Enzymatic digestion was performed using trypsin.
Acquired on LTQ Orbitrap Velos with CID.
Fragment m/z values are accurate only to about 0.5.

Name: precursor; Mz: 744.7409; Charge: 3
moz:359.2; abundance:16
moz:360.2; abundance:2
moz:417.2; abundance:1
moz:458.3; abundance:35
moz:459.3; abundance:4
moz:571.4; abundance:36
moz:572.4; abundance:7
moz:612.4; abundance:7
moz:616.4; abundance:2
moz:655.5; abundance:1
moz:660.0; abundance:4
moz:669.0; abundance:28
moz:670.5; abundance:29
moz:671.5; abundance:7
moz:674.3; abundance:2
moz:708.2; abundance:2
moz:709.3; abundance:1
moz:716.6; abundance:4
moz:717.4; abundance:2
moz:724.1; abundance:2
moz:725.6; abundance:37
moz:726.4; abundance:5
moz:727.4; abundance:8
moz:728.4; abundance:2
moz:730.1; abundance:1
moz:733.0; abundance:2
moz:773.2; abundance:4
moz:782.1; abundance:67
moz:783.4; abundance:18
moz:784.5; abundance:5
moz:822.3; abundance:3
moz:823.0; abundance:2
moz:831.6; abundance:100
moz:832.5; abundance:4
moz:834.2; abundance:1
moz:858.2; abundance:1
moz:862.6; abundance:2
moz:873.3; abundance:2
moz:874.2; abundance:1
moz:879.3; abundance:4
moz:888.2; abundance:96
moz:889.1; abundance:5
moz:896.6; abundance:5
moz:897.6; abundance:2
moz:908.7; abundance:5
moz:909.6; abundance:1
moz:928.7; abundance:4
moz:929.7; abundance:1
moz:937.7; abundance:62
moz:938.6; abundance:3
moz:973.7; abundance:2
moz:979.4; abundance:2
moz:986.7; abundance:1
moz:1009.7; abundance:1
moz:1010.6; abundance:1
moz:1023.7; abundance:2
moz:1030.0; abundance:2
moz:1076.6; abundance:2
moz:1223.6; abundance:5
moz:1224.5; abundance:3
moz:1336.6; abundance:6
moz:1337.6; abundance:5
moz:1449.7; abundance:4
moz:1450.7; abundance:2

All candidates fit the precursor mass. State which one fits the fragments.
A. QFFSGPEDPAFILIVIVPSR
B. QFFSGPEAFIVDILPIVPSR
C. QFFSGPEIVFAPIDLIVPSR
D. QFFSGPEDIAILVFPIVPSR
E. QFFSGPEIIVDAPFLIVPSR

A

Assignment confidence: near certain
Interpreted peaks: y3 = 359.2 | y3 M+1 = 360.2 | y4 = 458.3 | y4 M+1 = 459.3 | y5 = 571.4 | y5 M+1 = 572.4 | b11²⁺ = 612.4 | b12-H2O²⁺ = 660.0 | b12²⁺ = 669.0 | y6 = 670.5 | y6 M+1 = 671.5 | b13-H2O²⁺ = 716.6 | b13²⁺ = 725.6 | b14²⁺ = 782.1 | y7 = 783.4 | y7 M+1 = 784.5 | b15²⁺ = 831.6 | b16²⁺ = 888.2 | y8 = 896.6 | y8 M+1 = 897.6 | b17-H2O²⁺ = 928.7 | b17²⁺ = 937.7 | b10 = 1076.6 | b11 = 1223.6 | b11 M+1 = 1224.5 | b12 = 1336.6 | b12 M+1 = 1337.6 | b13 = 1449.7 | b13 M+1 = 1450.7